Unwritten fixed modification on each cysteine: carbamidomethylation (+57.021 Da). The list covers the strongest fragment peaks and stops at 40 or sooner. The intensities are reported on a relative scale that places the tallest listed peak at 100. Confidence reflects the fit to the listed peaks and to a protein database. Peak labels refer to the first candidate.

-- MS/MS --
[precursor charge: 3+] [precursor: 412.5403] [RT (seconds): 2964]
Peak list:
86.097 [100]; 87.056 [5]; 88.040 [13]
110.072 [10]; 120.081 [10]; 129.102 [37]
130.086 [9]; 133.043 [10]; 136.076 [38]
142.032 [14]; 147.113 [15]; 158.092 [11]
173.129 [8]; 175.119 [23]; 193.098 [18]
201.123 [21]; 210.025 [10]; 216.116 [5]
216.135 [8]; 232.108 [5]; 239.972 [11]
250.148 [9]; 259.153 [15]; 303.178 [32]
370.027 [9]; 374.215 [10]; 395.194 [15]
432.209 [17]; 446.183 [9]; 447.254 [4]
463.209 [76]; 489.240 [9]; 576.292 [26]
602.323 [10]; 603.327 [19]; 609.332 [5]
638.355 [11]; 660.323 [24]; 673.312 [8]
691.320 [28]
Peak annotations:
- y1, 175.12
- y2, 303.18
- y3, 463.21
- y3^2+, 232.11
- y4, 576.29
- y5, 691.32
- b2, 216.14
- b4, 432.21
- b6, 660.32
- y1-NH3, 158.09
- y3-NH3, 446.18
- y5-H2O, 673.31
- int. SI-CO, 173.13
- int. SI, 201.12
- L/I immonium, 86.10
- D immonium, 88.04
- C(cam) immonium, 133.04
First choice: SKESIDLCQR
Match confidence: confident, 98%
Modifications: only the fixed ones
Formula: C49H86N16O19S
Monoisotopic mass: 1234.5976 Da
Precursor error: +1.2 ppm
Measured neutral mass: 1234.599 Da
Order not fixed by the main ion series: S1-K2, E3-S4

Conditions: The sample was prepared from Pseudomonas aeruginosa PAO1. The sample: strain: PAO1; material: cell lysate; medium: iron-starvation medium. The protease here was trypsin. These spectra were measured on Q Exactive.